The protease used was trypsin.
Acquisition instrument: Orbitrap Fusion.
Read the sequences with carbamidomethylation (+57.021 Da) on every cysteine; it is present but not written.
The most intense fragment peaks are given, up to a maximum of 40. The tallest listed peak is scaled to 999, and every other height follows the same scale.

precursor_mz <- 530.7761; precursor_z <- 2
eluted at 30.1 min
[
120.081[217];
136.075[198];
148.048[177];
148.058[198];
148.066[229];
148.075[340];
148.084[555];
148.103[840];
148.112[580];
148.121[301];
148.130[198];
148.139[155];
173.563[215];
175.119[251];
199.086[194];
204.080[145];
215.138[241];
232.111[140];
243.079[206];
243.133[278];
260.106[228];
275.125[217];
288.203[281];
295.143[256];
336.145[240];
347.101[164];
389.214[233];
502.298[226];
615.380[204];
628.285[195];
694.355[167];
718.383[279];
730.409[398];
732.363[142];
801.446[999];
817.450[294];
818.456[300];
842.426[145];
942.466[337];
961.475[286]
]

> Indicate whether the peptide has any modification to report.
Nope.

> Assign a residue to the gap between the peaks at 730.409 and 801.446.
Taking the difference yields 71.037, in agreement with alanine (A), residue mass 71.037.

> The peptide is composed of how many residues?
10 amino acid residues.

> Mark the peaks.
m/z 389.214: y4
m/z 502.298: y5 +I
m/z 615.380: y6 +L
m/z 730.409: y7 +D
m/z 801.446: y8 +A
m/z 961.475: y9 +C
m/z 260.106: b2 +VC
m/z 232.111: a2
m/z 347.101: int CAD

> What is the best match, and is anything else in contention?
VCADLINGAK
Chance of being right: 99%

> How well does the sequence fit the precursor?
Compared with the calculated m/z (530.7764), the error amounts to -0.6 ppm.

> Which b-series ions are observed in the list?
b2.

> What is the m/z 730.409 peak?
Peak m/z 730.409 -> y7: the last 7 residues (DLINGAK), charge 1+.